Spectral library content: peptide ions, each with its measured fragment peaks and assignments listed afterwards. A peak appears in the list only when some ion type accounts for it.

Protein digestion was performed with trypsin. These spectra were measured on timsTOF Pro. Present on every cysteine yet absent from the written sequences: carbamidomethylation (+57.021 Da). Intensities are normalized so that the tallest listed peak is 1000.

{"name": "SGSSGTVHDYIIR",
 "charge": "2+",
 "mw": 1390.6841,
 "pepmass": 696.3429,
 "masses": [288.197, 408.722, 453.201, 459.183, 508.773, 558.244, 564.347, 624.310, 652.830, 679.370, 687.339, 713.314, 816.426, 915.486, 1073.565, 1104.481],
 "heights": [126, 105, 126, 107, 238, 406, 298, 482, 299, 355, 145, 176, 1000, 216, 235, 198],
 "annotation": ["y(2)", "y(6)++", "TVHD internal", "b(6)-H2O", "y(8)++", "b(7)-H2O", "y(4)", "y(11)++", "y(12)++", "y(5)", "prec-H2O++", "b(8)", "y(6)", "y(7)", "y(9)", "b(11)"]}
Chance of being right: 99%

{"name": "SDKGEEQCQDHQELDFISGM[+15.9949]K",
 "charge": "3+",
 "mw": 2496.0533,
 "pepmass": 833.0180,
 "masses": [438.199, 517.223, 646.263, 657.749, 660.806, 765.665, 766.000, 782.357, 811.681, 813.378, 827.010, 900.351, 926.456, 990.924, 1051.948, 1055.498, 1075.435, 1083.946],
 "heights": [173, 374, 216, 458, 299, 323, 597, 168, 959, 261, 417, 273, 259, 232, 289, 320, 305, 1000],
 "annotation": ["y(4)", "b(5)", "b(6)", "b(11)++", "y(11)++", "y(19)+++", "y(19)+++ 13C", "y(13)++", "prec-CH4SO+++", "y(7)", "prec-H2O+++", "b(15)++", "y(8)", "y(16)++", "y(18)-CH4SO++", "y(9)", "y(18)-NH3++", "y(18)++"]}
Chance of being right: 99%

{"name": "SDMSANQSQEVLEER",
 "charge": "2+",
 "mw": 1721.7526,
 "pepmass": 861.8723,
 "masses": [304.159, 334.102, 403.126, 421.134, 433.198, 474.158, 492.171, 546.281, 588.198, 589.186, 606.209, 645.350, 695.325, 695.825, 717.241, 734.270, 752.338, 760.843, 761.344, 774.388, 804.279, 821.300, 852.868, 853.363, 902.446, 932.337, 949.355, 989.479, 1078.402, 1117.537, 1177.465, 1231.578, 1302.611],
 "heights": [280, 133, 156, 271, 723, 348, 352, 1000, 104, 192, 300, 500, 223, 247, 304, 680, 94, 189, 249, 662, 185, 226, 118, 635, 429, 135, 92, 977, 145, 510, 107, 476, 226],
 "annotation": ["y(2)", "b(3)", "b(4)-H2O", "b(4)", "y(3)", "b(5)-H2O", "b(5)", "y(4)", "b(6)-H2O", "b(6)-NH3", "b(6)", "y(5)", "y(12)++", "y(12)++ 13C", "b(7)-NH3", "b(7)", "y(13)-NH3++", "y(13)++", "y(13)++ 13C", "y(6)", "b(8)-NH3", "b(8)", "prec-H2O++", "prec-NH3++", "y(7)", "b(9)-NH3", "b(9)", "y(8)", "b(10)", "y(9)", "b(11)", "y(10)", "y(11)"]}
Chance of being right: 99%

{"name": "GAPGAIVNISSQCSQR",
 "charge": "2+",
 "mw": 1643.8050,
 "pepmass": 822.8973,
 "masses": [326.180, 354.174, 467.258, 538.335, 566.334, 589.781, 663.347, 678.292, 758.877, 759.377, 765.331, 776.429, 793.443, 852.363, 880.482, 965.442, 1079.490, 1291.621],
 "heights": [263, 225, 383, 257, 202, 269, 240, 503, 617, 1000, 175, 249, 199, 202, 199, 348, 199, 474],
 "annotation": ["a(5)", "b(5)", "b(6)", "a(7)", "b(7)", "y(10)++", "b(8)-NH3", "y(5)", "y(14)++", "y(14)++ 13C", "y(6)", "b(9)-NH3", "b(9)", "y(7)", "b(10)", "y(8)", "y(9)", "y(11)"]}
Chance of being right: 99%